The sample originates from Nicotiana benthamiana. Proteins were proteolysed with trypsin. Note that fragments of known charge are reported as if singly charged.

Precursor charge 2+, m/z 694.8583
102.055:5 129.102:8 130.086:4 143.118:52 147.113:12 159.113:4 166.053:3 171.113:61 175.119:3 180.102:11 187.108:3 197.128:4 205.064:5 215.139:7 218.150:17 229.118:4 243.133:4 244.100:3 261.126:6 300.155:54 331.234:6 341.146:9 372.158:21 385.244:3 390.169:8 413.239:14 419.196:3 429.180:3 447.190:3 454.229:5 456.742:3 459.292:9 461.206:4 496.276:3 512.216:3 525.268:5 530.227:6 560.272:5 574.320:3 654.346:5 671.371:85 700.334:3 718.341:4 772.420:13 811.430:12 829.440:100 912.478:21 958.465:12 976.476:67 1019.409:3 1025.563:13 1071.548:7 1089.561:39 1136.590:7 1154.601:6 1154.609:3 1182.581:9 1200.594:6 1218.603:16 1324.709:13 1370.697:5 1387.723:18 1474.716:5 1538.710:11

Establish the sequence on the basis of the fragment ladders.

Precursor: m/z 694.8583; charge: 2+; neutral mass: 1387.702 Da.

y ions, from the C-terminus, starting at water plus a proton (19.018):
y1 147.113: +128.095 = K
y2 218.150: +71.037 = A
y3 331.234: +113.084 = L/I
y4 459.292: +128.058 = Q
y5 574.320: +115.028 = D
y6 671.371: +97.051 = P
y7 772.420: +101.049 = T
y8 829.440: +57.020 = G
y9 976.476: +147.036 = M(+15.99)
y10 1089.561: +113.085 = L/I
y11 1218.603: +129.042 = E
Subtracting the last y ion from MH+: 170.11 = a gap that fits A + V, or G + L/I (order open)

The b series goes from the N-terminus, and its starting value is a proton (1.007):
b2 171.113: +170.106 = a gap that fits A + V, or G + L/I (order open)
b3 300.155: +129.042 = E
b4 413.239: +113.084 = L/I
b5 560.272: +147.033 = M(+15.99)
b7 718.341: +158.069 = a gap that fits A + S, or G + T (order open)

That gives <gap 170.106>ELM(ox)GTPDQLAK; these steps do not settle the rest. L stands for leucine or isoleucine, which have the same mass.

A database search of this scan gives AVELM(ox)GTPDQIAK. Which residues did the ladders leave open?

170.106: AV, 170.106 by calculation
The peptide's calculated mass is 1387.702 Da.

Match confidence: 99%
Assignments: 102.055 [imm E], 129.102 [y1-H2O], 130.086 [y1-NH3], 143.118 [a2], 147.113 [y1], 171.113 [b2], 205.064 [internal M(ox)G], 215.139 [internal EL-CO], 218.150 [y2], 229.118 [internal VE], 243.133 [internal EL], 261.126 [internal LM(ox)], 300.155 [b3], 331.234 [y3], 341.146 [internal PDQ], 372.158 [internal ELM(ox)-H2O], 385.244 [a4], 390.169 [internal ELM(ox)], 413.239 [b4], 419.196 [internal LM(ox)GT], 447.190 [internal ELM(ox)G], 454.229 [internal PDQI], 459.292 [y4], 496.276 [b5-CH4SO], 525.268 [internal PDQIA], 560.272 [b5], 574.320 [y5], 654.346 [y6-NH3], 671.371 [y6], 700.334 [b7-H2O], 718.341 [b7], 772.420 [y7], 811.430 [y8-H2O], 829.440 [y8], 912.478 [y9-CH4SO], 958.465 [y9-H2O], 976.476 [y9], 1025.563 [y10-CH4SO], 1071.548 [y10-H2O], 1089.561 [y10], 1154.601 [y11-CH4SO], 1200.594 [y11-H2O], 1218.603 [y11]